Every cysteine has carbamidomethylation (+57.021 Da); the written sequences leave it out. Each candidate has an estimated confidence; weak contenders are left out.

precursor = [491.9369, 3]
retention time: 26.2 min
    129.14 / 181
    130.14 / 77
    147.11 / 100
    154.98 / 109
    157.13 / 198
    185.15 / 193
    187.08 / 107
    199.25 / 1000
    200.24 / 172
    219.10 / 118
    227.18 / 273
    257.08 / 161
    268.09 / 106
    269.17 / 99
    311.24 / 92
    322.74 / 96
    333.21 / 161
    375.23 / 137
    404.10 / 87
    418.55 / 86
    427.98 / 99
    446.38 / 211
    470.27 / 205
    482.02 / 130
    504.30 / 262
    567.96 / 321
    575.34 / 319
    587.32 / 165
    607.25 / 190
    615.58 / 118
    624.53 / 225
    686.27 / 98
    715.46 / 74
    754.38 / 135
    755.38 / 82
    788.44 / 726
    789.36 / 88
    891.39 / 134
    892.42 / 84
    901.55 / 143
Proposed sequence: LIIATAHFHHGEK
Confidence: near certain, 99%
Other candidates: nothing close
Modifications: none
Calculated monoisotopic mass: 1472.7888 Da
Precursor mass error: +0.0 ppm
Matched intensity: 47%
Bonds covered: 9 of 12
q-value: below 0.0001
Source protein: Universal stress protein family protein, putative (MSMEG_3308, A0QXH9)
Protein positions: 35-47
Organism: Mycolicibacterium smegmatis
Observed mass: 1472.789 Da
Residues the ladder does not order: A4-T5, G11-E12
Annotation: 129.14 is y_1-H2O, 147.11 is y_1, 199.25 is a_2, 227.18 is b_2, 333.21 is y_3, 446.38 is y_7²⁺, 470.27 is y_4, 482.02 is y_8²⁺, 567.96 is y_10²⁺, 607.25 is y_5, 624.53 is y_11²⁺, 754.38 is y_6, 755.38 is y_6 isotope, 891.39 is y_7, 892.42 is y_7 isotope

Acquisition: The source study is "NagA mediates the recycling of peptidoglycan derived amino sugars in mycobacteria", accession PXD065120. Sample source (organism): Mycolicibacterium smegmatis. Proteins were subjected to digestion with trypsin. Data acquired on Orbitrap Fusion. Low-resolution MS/MS; allow 0.5 m/z on fragment masses.